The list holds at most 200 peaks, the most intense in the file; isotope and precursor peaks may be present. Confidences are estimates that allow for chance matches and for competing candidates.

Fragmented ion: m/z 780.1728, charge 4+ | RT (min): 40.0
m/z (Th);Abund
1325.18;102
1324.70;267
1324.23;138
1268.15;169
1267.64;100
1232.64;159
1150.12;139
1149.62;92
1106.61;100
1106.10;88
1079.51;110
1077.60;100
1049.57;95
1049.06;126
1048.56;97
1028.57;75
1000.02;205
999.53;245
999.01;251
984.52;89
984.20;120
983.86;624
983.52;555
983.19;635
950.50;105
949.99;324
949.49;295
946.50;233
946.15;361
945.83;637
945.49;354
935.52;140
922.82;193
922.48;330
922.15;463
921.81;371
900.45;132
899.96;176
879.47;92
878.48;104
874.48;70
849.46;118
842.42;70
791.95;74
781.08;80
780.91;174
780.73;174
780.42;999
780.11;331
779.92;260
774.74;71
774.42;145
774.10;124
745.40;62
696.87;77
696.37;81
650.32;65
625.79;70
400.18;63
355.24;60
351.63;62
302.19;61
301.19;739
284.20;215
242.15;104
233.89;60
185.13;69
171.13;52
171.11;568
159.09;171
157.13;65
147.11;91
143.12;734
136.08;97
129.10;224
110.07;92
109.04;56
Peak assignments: H immonium (110.07) | y1-H2O (129.10) | a2 (143.12) | y1 (147.11) | W immonium (159.09) | b2 (171.11) | LAG internal (242.15) | b3 (284.20) | y3 (301.19) | y3 M+1 (302.19) | y15²⁺ (878.48) | y26³⁺ (921.81) | y26³⁺ M+1 (922.15) | y26³⁺ M+2 (922.48) | y26³⁺ M+3 (922.82) | y27³⁺ (945.49) | y27³⁺ M+1 (945.83) | y27³⁺ M+2 (946.15) | y28³⁺ (983.19) | y28³⁺ M+1 (983.52) | y28³⁺ M+2 (983.86) | y28³⁺ M+3 (984.20) | y10 (1077.60) | y20²⁺ (1106.10) | y20²⁺ M+1 (1106.61) | y21²⁺ (1149.62) | y21²⁺ M+1 (1150.12)
Potential peptides:
  AVLAGAAEHSGVADIWIEHLKTTFDALPGK: 0.90
Share of listed intensity explained: 53%; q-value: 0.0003; Protein match: Sirohydrochlorin cobaltochelatase (C3Y92_13805, A0A4P6I302); Residues: 271-300

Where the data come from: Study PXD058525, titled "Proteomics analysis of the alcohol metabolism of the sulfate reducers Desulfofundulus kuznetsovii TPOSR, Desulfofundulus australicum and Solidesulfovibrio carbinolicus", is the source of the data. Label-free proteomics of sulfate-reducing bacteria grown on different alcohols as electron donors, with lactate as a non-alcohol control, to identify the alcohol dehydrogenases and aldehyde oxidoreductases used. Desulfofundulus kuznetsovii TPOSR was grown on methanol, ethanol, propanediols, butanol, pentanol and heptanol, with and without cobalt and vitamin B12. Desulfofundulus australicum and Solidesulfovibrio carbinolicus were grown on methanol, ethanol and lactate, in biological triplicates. Conditions of this sample: material: cells; genotype: wild type; treatment: electron donor: ethanol; dose: 20 mM; medium: sulfate basal medium with cobalt and vitamin B12; time: mid-exponential phase. Digestion: trypsin. Instrument: Orbitrap Exploris 480, HCD.